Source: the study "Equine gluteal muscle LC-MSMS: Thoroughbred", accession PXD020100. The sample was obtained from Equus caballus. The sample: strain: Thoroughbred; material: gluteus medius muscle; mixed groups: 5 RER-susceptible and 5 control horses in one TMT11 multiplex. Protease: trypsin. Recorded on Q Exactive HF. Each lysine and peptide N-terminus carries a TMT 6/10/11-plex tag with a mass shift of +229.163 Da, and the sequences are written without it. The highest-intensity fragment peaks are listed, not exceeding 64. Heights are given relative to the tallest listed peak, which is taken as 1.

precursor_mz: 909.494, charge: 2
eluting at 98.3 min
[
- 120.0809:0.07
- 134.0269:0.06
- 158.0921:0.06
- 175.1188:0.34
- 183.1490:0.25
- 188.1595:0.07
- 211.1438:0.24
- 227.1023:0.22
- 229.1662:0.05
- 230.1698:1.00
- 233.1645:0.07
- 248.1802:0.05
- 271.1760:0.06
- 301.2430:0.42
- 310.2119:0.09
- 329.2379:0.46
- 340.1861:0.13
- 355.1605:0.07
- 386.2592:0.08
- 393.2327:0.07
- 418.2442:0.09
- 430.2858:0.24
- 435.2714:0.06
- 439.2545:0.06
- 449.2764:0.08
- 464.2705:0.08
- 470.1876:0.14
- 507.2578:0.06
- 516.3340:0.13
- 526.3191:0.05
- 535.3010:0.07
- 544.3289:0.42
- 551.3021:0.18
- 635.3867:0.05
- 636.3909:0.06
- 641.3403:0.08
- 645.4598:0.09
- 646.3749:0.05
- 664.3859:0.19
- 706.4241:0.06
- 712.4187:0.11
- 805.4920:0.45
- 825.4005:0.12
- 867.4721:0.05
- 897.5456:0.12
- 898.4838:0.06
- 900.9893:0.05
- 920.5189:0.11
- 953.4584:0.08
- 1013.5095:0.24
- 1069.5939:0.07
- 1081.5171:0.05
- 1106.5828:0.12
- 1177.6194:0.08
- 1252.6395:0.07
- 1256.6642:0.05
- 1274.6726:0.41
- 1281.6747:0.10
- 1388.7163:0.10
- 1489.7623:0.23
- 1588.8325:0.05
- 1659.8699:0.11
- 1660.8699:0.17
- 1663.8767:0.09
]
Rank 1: VTNPAGEDVASIFLR
Probability: 99%
Also possible: nothing close
Mods: only the fixed ones
Molecular formula: C78[13C]4H133N20[15N]O25
Cleavages seen: 11 of 14
Protein match: Myosin-binding protein C, fast-type (MYBPC2, A0A3Q2KR66)
Position in protein: 689-703
Peaks accounted for:
  120.08 Imm-F
  158.09 y1-NH3
  175.12 y1
  230.17 tag ion
  271.18 y2-NH3
  301.24 a1
  329.24 b1
  355.16 int(PAGE)
  418.24 y3-NH3
  430.29 b2
  435.27 y3
  470.19 int(PAGED)
  516.33 a3
  526.32 b3-H2O
  544.33 b3
  635.39 y5
  706.42 y6
  712.42 b5
  805.49 y7
  898.48 b7
  900.99 p-NH3++
  920.52 y8
  1013.51 b8
  1106.58 y10
  1177.62 y11
  1252.64 b11-H2O
  1256.66 y12-H2O
  1274.67 y12
  1388.72 y13
  1489.76 y14